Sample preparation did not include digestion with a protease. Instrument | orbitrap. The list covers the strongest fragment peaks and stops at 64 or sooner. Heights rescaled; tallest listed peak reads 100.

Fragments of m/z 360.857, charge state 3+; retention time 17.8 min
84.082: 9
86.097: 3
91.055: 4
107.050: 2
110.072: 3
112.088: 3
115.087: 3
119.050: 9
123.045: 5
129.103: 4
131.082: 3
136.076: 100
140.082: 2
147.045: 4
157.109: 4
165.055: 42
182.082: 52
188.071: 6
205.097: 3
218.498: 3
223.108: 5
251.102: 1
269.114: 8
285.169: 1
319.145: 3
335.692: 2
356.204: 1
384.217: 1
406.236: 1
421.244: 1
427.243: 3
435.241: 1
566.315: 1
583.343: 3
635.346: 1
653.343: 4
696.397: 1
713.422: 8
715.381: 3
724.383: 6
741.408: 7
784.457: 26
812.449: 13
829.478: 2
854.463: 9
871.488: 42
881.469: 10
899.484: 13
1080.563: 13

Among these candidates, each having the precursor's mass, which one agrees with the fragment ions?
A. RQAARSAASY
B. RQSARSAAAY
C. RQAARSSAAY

Option A, RQAARSAASY.

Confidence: 99%
Peak annotations: 112.088 (imm R-NH3), 136.076 (imm Y), 182.082 (y1), 251.102 (y2-H2O), 269.114 (y2), 285.169 (b2), 335.692 (b6++), 356.204 (b3), 427.243 (b4), 566.315 (b5-NH3), 583.343 (b5), 653.343 (b6-NH3), 713.422 (a7), 724.383 (b7-NH3), 741.408 (b7), 784.457 (a8), 812.449 (b8), 871.488 (a9), 881.469 (b9-H2O), 899.484 (b9), 1080.563 (p)